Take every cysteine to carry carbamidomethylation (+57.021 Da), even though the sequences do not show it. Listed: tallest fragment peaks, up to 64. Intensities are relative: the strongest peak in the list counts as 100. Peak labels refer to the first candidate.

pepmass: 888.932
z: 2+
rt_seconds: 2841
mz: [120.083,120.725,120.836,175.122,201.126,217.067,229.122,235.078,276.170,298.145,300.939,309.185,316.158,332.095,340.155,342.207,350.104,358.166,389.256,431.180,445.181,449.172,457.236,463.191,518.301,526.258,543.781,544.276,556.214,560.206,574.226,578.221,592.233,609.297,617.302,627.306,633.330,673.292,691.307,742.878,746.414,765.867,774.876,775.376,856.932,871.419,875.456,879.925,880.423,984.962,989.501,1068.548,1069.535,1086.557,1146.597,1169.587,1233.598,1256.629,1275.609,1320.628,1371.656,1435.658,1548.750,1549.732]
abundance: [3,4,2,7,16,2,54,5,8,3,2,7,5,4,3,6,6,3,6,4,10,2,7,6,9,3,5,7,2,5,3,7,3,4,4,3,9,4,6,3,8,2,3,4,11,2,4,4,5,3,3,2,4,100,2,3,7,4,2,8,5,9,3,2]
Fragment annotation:
mz,ion
175.122,y1
201.126,a2
217.067,int(SM(ox)-H2O)
229.122,b2
235.078,int(SM(ox))
276.170,y2
298.145,int(IDS-H2O)
316.158,int(IDS)
332.095,int(DSM(ox)-H2O)
340.155,int(EID-H2O)
342.207,b3
350.104,int(DSM(ox))
358.166,int(EID)
389.256,y3
457.236,b4
463.191,int(IDSM(ox))
518.301,y4
526.258,b5-H2O
543.781,y9²⁺
617.302,y10²⁺
627.306,b6-CH4SO
633.330,y5
673.292,b6-H2O
691.307,b6
742.878,y13-CH4SO²⁺
746.414,y6
765.867,y13-H2O²⁺
774.876,y13²⁺
775.376,y13²⁺+i
856.932,p-CH4SO²⁺
875.456,y7
879.925,p-H2O²⁺
880.423,p-NH3²⁺
989.501,y8
1068.548,y9-H2O
1069.535,y9-NH3
1086.557,y9
1233.598,y10
1256.629,y11-CH4SO
1320.628,y11
1371.656,y12-CH4SO
1435.658,y12
1548.750,y13
Rank 1: VEIDSM(ox)PNELDEITR
Confidence: very strong
PTMs: oxidation on M6 | Formula: C73H121N19O30S | Bond coverage: 13 of 14 | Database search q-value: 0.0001 | Protein: Chaperone protein ClpB (clpB, A0A2X0QM83) | Protein positions: 402-416 | Observed mass: 1775.849 Da

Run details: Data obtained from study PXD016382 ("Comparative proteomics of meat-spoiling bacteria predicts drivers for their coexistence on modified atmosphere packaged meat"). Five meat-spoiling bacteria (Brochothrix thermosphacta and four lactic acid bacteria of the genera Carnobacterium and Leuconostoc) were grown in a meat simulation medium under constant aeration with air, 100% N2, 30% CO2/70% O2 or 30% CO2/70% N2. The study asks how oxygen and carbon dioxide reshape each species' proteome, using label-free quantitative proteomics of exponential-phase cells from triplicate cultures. Experimental condition: material: bacterial cells; medium: meat simulation medium; time: exponential growth phase. Proteins were proteolysed with trypsin. Instrument = Q Exactive HF-X; fragmentation = HCD.